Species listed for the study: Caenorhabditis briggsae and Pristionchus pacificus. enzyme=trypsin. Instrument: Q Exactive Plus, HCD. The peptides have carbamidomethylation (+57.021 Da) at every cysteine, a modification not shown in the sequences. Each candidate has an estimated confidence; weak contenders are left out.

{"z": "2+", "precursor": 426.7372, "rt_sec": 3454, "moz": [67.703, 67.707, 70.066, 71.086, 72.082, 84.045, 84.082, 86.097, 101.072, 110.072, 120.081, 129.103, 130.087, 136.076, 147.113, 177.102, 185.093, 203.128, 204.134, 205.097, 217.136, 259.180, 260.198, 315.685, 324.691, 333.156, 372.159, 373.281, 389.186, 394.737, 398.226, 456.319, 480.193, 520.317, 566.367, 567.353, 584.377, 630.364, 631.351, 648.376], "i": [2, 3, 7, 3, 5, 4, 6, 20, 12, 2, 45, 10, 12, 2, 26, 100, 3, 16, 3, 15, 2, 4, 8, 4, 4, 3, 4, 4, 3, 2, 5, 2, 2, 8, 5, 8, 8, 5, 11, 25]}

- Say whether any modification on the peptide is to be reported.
  Yes. What should be reported: oxidation on M4.

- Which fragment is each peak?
  147.113: y(1) | 260.198: y(2) | 373.281: y(3) | 520.317: y(4) | 648.376: y(5) | 324.691: y(5)++ | 398.226: y(6)++ | 205.097: b(2) | 333.156: b(3) | 480.193: b(4) | 129.103: y(1)-H2O | 130.087: y(1)-NH3 | 456.319: y(4)-CH4SO | 584.377: y(5)-CH4SO | 631.351: y(5)-NH3 | 177.102: a(2) | 394.737: parent-CH4SO++ | 389.186: int. QM(ox)I | 84.045: imm Q-NH3 | 84.082: imm K-NH3 | 86.097: imm L/I | 101.072: imm Q | 120.081: imm F

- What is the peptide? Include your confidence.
  GFQM(ox)ILK (99%)

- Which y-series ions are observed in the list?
  y1, y2, y3, y4, y5 and y6.

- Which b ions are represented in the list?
  b2, b3 and b4.

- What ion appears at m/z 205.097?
  That peak, m/z 205.097, is b(2): the first 2 residues (GF), charge 1+.